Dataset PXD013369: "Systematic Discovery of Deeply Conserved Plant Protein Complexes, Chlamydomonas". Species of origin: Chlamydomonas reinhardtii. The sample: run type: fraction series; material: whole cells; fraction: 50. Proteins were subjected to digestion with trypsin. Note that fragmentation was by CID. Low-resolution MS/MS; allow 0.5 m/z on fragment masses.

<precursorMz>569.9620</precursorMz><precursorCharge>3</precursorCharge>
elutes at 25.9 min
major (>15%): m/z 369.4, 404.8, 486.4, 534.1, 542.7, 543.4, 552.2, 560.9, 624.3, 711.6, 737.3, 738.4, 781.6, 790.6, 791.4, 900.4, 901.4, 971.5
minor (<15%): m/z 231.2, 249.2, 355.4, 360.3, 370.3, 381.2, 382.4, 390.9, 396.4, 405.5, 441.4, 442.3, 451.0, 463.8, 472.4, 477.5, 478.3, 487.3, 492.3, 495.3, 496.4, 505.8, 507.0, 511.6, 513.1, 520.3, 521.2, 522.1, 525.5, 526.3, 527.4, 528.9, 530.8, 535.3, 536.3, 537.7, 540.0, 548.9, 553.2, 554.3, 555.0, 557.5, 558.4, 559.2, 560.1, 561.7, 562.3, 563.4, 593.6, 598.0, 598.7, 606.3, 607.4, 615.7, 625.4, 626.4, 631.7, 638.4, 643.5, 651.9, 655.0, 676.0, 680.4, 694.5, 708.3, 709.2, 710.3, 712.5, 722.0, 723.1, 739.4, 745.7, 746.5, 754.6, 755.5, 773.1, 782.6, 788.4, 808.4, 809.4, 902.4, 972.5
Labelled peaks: y3 +YAK (381.2) | y4 +N (495.3) | y5 +E (624.3) | y7 +YL (900.4) | y7²⁺ (451.0) | y13²⁺ (790.6) | b5 (638.4) | b7 +VA (808.4) | b7²⁺ (404.8) | b9²⁺ +YL (542.7) | b10²⁺ +E (607.4) | b6²⁺ or y6²⁺ (369.4) | y8²⁺ or b8²⁺ (486.4) | y6 or b6 (737.3) | b13²⁺ or y13-H2O²⁺ (781.6) | y8 or b8 (971.5) | y5 iso1 (625.4) | b7 iso1 (809.4) | y7 iso1 (901.4)
Proposed peptide: KHKDEVAYLENYAK
Certainty: 99%
Molecular formula: C77H118N20O24; Monoisotopic mass: 1706.8628 Da; Precursor error: +0.8 ppm; Intensity explained: 46%; Bond coverage: 6 of 13; From protein: 28 kDa inner dynein arm light chain, axonemal (IDA4, Q39604); Location: 215-228; Organism: Chlamydomonas reinhardtii; Residues the ladder does not order: H2-E5, V6-A7, Y8-L9, Y12-K14